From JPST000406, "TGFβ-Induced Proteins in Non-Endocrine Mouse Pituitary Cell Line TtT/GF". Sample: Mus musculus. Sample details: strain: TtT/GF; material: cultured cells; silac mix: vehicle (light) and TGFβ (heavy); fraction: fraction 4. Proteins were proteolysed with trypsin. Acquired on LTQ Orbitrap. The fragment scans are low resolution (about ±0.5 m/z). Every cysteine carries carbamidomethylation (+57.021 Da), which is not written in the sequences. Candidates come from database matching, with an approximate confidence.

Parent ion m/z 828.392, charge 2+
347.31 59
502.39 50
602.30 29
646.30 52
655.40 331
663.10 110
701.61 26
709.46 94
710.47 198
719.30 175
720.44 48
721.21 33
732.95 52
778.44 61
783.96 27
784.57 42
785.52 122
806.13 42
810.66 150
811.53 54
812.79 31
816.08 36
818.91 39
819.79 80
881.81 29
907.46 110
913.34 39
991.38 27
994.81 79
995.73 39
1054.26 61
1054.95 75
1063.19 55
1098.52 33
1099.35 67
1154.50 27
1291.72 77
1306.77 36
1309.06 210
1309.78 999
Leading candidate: FAQPGTFEFEYASR[Label:13C(6)] [90%]
Elemental formula: C71[13C]6H104N18O23
Calculated mass: 1654.7723 Da
Backbone bonds with an ion: 6 of 13
Protein: Paraspeckle component 1 (Pspc1, Q8R326)
Residues: 264-277
Measured neutral mass: 1654.769 Da
Assigned peaks: 1309.78: y11, 655.40: y11^2+, 710.47: y12-18^2+, 719.30: y12^2+, 907.46: y7, 819.79: precursor-18^2+, 1291.72: y11-18, 778.44: y6, 347.31: b3, 502.39: y4, 602.30: b6, 1154.50: b10